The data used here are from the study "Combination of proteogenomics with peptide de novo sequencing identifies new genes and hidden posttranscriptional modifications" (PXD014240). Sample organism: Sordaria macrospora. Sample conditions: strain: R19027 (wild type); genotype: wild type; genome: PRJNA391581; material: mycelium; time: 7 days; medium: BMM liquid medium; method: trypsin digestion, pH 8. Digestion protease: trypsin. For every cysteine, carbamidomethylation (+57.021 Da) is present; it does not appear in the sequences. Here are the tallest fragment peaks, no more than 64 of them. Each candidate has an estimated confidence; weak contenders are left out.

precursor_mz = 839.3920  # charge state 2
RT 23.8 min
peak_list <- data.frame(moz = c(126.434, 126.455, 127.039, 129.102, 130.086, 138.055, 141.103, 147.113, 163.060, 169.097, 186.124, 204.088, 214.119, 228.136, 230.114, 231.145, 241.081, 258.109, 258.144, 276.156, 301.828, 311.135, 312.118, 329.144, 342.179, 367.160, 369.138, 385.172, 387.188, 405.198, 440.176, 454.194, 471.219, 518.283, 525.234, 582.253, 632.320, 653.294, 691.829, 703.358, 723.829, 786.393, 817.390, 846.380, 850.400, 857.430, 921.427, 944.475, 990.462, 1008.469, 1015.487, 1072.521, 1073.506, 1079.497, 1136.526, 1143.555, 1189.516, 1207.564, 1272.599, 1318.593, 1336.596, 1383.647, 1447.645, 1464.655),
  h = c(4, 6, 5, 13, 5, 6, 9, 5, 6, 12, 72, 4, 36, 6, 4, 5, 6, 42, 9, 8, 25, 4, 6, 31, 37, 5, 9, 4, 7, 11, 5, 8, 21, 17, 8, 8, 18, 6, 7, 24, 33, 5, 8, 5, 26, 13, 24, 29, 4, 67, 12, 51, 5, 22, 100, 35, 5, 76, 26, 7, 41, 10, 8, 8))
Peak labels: 147.113 (y1 +K); 276.156 (y2 +E); 405.198 (y3 +E); 518.283 (y4 +L); 632.320 (y5 +N); 703.358 (y6 +A); 850.400 (y7 +M[Oxidation]); 921.427 (y8 +A); 1008.469 (y9 +S); 1079.497 (y10 +A); 1136.526 (y11 +G); 1207.564 (y12 +A); 1336.596 (y13 +E); 1464.655 (y14 +Q); 214.119 (b2 +NV); 342.179 (b3 +Q); 471.219 (b4 +E); 129.102 (y1-H2O); 130.086 (y1-NH3); 258.144 (y2-H2O); 387.188 (y3-H2O); 944.475 (y9-CH4SO); 990.462 (y9-H2O); 1072.521 (y11-CH4SO); 1272.599 (y13-CH4SO); 1318.593 (y13-H2O); 1447.645 (y14-NH3); 723.829 (y14-H2O²⁺); 454.194 (b4-NH3); 525.234 (b5-NH3); 582.253 (b6-NH3); 653.294 (b7-NH3); 186.124 (a2); 228.136 (int(VQ)); 230.114 (int(ASA)); 258.109 (int(QE)); 311.135 (int(QEA-H2O)); 329.144 (int(QEA))
Hits:
1) NVQEAGASAM[Oxidation]ANLEEK - 0.99
Molecular formula: C67H112N20O28S | Precursor mass error: +1.1 ppm | Share of listed intensity explained: 81% | Bond coverage: 14 of 15 | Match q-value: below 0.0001 | From protein: Importin N-terminal domain-containing protein (SMACR_02551, A0A8S8ZGY0) | Location: 534-549 | Protein's organism: Sordaria macrospora | Observed mass: 1676.769 Da | Stretches of unproven order: N1-V2